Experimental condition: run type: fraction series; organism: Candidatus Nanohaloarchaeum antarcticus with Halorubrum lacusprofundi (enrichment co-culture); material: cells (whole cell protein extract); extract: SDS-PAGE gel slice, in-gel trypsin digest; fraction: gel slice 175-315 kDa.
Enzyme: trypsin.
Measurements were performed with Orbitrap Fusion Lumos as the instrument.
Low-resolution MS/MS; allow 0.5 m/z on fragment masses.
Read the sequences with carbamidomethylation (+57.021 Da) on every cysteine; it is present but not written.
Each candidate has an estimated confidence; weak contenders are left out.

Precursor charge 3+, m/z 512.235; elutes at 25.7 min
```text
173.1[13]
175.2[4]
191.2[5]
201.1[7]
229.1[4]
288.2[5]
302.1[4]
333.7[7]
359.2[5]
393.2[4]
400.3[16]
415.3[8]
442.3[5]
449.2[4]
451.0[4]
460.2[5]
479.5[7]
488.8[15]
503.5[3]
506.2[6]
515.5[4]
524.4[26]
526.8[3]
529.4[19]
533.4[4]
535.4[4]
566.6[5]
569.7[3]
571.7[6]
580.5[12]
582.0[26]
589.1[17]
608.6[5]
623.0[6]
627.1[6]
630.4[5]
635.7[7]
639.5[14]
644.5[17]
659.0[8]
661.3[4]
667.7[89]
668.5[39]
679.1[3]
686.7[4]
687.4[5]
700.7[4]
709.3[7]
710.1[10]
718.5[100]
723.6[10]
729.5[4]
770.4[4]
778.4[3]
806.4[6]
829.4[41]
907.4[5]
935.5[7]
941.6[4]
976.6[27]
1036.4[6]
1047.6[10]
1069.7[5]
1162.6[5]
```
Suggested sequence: VTGDDAFYHEGPAR
Match probability: 99%
Elemental formula: C67H95N19O23
Intensity explained: 58%
Cleavages seen: 10 of 13
Precursor neutral mass: 1533.683 Da
Stretches of unproven order: Y8-H9, G11-A13
Peak identities: a2 (173.1), y1 (175.2), b2 (201.1), y4 (400.3), y7 2+ (415.3), a5 (460.2), y8 2+ (488.8), y9 2+ (524.4), y5 (529.4), y10 2+ (582.0), y11 2+ (639.5), y12 2+ (667.7), y13 2+ (718.5), y7 (829.4), y8 (976.6), y9 (1047.6), y10 (1162.6)